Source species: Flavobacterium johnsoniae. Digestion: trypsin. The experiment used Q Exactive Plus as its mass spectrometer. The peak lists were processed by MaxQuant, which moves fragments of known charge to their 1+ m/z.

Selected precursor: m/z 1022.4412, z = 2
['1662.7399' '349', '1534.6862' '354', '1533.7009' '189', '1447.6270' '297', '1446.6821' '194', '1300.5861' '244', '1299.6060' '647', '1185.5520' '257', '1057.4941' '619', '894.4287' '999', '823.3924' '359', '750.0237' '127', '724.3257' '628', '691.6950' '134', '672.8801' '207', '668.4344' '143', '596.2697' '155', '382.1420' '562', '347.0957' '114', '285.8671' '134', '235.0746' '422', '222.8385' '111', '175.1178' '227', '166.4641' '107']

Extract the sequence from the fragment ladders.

Precursor m/z 1022.4412 at 2+ works out to 2042.868 Da neutral mass.

From the C-terminus, the y series, with water plus one proton (19.018) as its origin:
y1 175.1178: +156.1000 = R
y? 596.2697: +421.1519 = a gap, left open
y? 724.3257: +128.0560 = Q
y? 823.3924: +99.0667 = V
y? 894.4287: +71.0363 = A
y? 1057.4941: +163.0654 = Y
y? 1185.5520: +128.0579 = Q
y? 1299.6060: +114.0540 = N
y? 1446.6821: +147.0761 = F
y? 1533.7009: +87.0188 = S
y? 1662.7399: +129.0390 = E
What is left from the last y ion to MH+: 381.14 = a gap, left open

b ladder (N-terminus first), start = proton (1.007):
b2 235.0746: +234.0673 = maybe M(+15.99) + S; order not shown
b3 382.1420: +147.0674 = F

Result: <234.0673>FESFNQYAVQ<421.1519>R, incomplete where a mass is shown.

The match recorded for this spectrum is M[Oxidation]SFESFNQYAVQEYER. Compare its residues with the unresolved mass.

234.0673 Da is M[Oxidation]S, whose residues add up to 234.067.
421.1519 Da is EYE, whose residues add up to 421.149.
Peptide mass: 2042.868 Da (calculated).

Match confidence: secure
Fragment ions:
ion	m/z
y1	175.1178
y4	596.2697
y5	724.3257
y6	823.3924
y7	894.4287
y8	1057.4941
y9	1185.5520
y10	1299.6060
y11	1446.6821
y12	1533.7009
y13	1662.7399
b2	235.0746
b3	382.1420